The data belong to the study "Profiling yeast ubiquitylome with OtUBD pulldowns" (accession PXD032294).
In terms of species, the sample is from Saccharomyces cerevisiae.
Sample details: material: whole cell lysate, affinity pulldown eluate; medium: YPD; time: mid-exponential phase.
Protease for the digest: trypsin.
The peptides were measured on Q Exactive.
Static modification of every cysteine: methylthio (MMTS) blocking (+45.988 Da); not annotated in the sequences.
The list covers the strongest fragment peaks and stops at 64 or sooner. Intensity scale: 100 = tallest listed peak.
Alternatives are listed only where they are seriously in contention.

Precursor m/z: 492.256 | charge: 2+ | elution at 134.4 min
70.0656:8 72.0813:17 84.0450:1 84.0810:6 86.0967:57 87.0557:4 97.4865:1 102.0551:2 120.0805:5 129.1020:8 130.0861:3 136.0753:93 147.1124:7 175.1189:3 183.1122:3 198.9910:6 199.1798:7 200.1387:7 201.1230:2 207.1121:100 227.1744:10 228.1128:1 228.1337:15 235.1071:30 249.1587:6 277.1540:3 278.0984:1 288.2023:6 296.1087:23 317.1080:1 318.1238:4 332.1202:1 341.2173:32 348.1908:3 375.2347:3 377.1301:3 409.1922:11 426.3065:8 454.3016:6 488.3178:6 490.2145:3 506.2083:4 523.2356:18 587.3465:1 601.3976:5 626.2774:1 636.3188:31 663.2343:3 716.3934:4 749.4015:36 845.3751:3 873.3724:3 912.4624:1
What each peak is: 147.1124 [y1]; 296.1087 [y2]; 409.1922 [y3]; 523.2356 [y4]; 636.3188 [y5]; 749.4015 [y6]; 912.4624 [y7]; 235.1071 [b2]; 348.1908 [b3]; 129.1020 [y1-H2O]; 130.0861 [y1-NH3]; 278.0984 [y2-H2O]; 506.2083 [y4-NH3]; 207.1121 [a2]; 199.1798 [internal-LL-CO]; 200.1387 [internal-LN-CO]; 227.1744 [internal-LL]; 228.1337 [internal-LN]; 249.1587 [internal-YL-CO]; 277.1540 [internal-YL]; 341.2173 [internal-LLN]; 377.1301 [internal-NIC]; 454.3016 [internal-LLNI]; 490.2145 [internal-LNIC]; 84.0810 [immonium K-NH3]; 86.0967 [immonium L/I]; 87.0557 [immonium N]; 136.0753 [immonium Y]
Proposed peptide: AYLLNICK, 99%
Molecular formula: C44H74N10O11S2
Monoisotopic mass: 982.4980 Da
Share of listed intensity explained: 84%
From protein: T-complex protein 1 subunit delta (CCT4, P39078)